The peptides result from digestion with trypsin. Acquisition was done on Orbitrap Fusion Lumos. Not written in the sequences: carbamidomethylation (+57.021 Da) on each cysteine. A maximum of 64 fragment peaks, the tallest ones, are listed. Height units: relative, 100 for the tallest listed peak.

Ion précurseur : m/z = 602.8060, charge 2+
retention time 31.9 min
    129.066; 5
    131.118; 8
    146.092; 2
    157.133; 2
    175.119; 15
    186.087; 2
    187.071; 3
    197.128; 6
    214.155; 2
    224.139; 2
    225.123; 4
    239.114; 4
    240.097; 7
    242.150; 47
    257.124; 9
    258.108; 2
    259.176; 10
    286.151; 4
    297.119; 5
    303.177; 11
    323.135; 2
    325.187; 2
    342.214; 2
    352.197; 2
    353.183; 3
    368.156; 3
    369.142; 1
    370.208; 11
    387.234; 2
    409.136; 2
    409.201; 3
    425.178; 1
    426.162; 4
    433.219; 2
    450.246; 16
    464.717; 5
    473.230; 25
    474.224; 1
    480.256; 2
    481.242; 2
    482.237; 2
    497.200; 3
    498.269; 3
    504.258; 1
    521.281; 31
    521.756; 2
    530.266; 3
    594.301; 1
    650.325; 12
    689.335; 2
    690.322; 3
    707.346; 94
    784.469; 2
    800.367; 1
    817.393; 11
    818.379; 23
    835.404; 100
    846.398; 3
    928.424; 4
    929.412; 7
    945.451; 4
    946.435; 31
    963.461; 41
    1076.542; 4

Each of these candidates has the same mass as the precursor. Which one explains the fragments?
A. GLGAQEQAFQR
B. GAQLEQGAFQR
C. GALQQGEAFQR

C, which is GALQQGEAFQR.

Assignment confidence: 99%
Peak annotations: 129.066 (b2), 175.119 (y1), 186.087 (int(QG)), 187.071 (int(GE)), 214.155 (a3), 224.139 (b3-H2O), 240.097 (int(GEA-H2O)), 242.150 (b3), 257.124 (int(QQ)), 258.108 (int(GEA)), 286.151 (y2-NH3), 303.177 (y2), 342.214 (a4), 352.197 (b4-H2O), 353.183 (b4-NH3), 370.208 (b4), 409.201 (y7-H2O++), 433.219 (y3-NH3), 450.246 (y3), 473.230 (y8-H2O++), 480.256 (b5-H2O), 481.242 (b5-NH3), 482.237 (y8++), 498.269 (b5), 504.258 (y4-NH3), 521.281 (y4), 530.266 (y9-NH3++), 650.325 (y5), 689.335 (y6-H2O), 690.322 (y6-NH3), 707.346 (y6), 817.393 (y7-H2O), 818.379 (y7-NH3), 835.404 (y7), 945.451 (y8-H2O), 946.435 (y8-NH3), 963.461 (y8), 1076.542 (y9)